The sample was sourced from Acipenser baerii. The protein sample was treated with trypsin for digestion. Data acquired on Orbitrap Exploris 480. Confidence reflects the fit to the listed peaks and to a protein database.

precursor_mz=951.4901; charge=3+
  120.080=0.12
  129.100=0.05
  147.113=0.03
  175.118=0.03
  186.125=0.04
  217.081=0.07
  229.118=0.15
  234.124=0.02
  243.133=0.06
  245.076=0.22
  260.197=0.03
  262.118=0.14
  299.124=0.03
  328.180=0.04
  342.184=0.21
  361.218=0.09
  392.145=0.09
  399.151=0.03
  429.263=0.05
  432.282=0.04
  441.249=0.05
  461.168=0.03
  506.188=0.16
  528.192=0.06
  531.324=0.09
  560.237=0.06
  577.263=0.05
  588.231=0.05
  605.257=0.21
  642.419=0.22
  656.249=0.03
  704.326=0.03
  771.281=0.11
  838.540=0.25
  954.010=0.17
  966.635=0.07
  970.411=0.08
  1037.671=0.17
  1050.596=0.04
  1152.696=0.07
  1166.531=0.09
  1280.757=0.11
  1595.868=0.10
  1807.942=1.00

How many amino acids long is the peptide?
It has 27 residues.

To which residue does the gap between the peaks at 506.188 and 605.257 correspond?
The step is 99.069; valine (V) has residue mass 99.068 and matches it.

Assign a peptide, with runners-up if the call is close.
DEFNVVEIVPDEGEGADAKPVPLATLK (0.99)

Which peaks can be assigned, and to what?
y18 = 1807.942, y8 = 838.540, y6 = 642.419, b2 = 245.076, b5 = 605.257, y19(2+) = 954.010, y10 = 1037.671, b4 = 506.188, int VE = 229.118, int FN = 262.118, imm. F = 120.080, y13 = 1280.757, y16 = 1595.868, b3 = 392.145, y11 = 1152.696, a2 = 217.081, y9 = 966.635, int PDEGE = 528.192, int EI = 243.133, b5-17 = 588.231, a5 = 577.263, y4 = 432.282, y1 = 147.113, y2 = 260.197, b6 = 704.326, int PDEG = 399.151, int FN-28 = 234.124

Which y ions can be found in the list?
y1, y2, y4, y6, y8, y9, y10, y11, y13, y16, y18 and y19.

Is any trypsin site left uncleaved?
The peptide contains none.

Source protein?
BZIP domain-containing protein (AOXY_G28670, A0AAD8CPS7, Acipenser oxyrinchus), residues 326 to 352 (shared; other genes: 1).

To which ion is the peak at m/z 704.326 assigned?
The identity of the m/z 704.326 peak is b6: the first 6 residues (DEFNVV), charge 1+.